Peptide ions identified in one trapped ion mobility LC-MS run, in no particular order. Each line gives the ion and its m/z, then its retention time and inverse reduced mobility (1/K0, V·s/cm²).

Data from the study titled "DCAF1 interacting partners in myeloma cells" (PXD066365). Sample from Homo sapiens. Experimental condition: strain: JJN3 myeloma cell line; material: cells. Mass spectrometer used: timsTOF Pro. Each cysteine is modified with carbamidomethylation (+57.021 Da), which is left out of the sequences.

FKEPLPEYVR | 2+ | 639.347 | 59.1 min | 0.925
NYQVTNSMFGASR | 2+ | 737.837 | 62.9 min | 0.967
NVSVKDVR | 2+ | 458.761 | 14.1 min | 0.799
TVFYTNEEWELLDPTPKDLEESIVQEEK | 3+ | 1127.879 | 106.9 min | 1.104
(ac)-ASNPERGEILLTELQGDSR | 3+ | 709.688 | 90.6 min | 0.967
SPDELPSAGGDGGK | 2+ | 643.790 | 39.3 min | 0.897
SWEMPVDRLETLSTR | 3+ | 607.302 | 87.9 min | 0.816
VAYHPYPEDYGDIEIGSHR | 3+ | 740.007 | 67.3 min | 0.983
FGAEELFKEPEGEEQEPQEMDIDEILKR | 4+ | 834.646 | 98.1 min | 0.962
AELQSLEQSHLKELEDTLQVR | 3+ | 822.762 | 91.7 min | 1.010
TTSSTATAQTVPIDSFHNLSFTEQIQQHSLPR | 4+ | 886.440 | 90.7 min | 1.049
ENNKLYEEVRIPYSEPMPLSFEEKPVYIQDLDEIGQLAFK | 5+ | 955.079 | 110.5 min | 1.122
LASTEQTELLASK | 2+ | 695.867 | 57.3 min | 1.002
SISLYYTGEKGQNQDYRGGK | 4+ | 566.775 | 49.2 min | 0.839
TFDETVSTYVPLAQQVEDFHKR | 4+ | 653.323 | 92.1 min | 0.873
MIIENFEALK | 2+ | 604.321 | 86.5 min | 0.939
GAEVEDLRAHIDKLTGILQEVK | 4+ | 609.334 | 97.5 min | 0.872
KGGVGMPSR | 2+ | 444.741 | 13.0 min | 0.770
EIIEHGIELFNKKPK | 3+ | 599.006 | 59.8 min | 0.845
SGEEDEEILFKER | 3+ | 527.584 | 60.3 min | 0.817
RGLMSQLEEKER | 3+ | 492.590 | 42.9 min | 0.796
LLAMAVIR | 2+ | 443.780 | 71.4 min | 0.791
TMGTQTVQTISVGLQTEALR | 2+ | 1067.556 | 91.5 min | 1.215
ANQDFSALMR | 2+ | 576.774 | 64.7 min | 0.864
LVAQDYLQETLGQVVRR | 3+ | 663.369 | 96.0 min | 0.911
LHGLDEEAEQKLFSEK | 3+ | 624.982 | 67.5 min | 0.867
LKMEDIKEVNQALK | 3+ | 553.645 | 61.9 min | 0.834
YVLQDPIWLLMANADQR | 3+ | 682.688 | 112.7 min | 0.957
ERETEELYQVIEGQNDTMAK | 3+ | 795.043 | 82.4 min | 0.977
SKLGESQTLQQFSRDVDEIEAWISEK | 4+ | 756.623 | 110.9 min | 0.865
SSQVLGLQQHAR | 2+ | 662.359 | 37.1 min | 0.942
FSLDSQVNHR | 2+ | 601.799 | 42.9 min | 0.911
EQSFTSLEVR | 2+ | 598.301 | 60.7 min | 0.895
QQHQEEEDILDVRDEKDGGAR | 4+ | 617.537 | 45.9 min | 0.861
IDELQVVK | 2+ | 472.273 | 53.2 min | 0.806
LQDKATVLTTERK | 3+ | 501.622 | 32.9 min | 0.806
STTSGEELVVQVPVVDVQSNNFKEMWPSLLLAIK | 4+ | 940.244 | 114.0 min | 1.088
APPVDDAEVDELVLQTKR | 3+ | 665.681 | 81.5 min | 0.918
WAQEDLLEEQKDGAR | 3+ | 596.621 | 59.6 min | 0.848
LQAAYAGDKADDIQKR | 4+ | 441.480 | 38.0 min | 0.771
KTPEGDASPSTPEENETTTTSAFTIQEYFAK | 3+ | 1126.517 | 89.6 min | 1.055
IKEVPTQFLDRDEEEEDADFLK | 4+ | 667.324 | 85.6 min | 0.841
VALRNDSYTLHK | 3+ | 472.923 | 37.8 min | 0.766
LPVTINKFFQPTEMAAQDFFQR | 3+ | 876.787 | 107.1 min | 0.981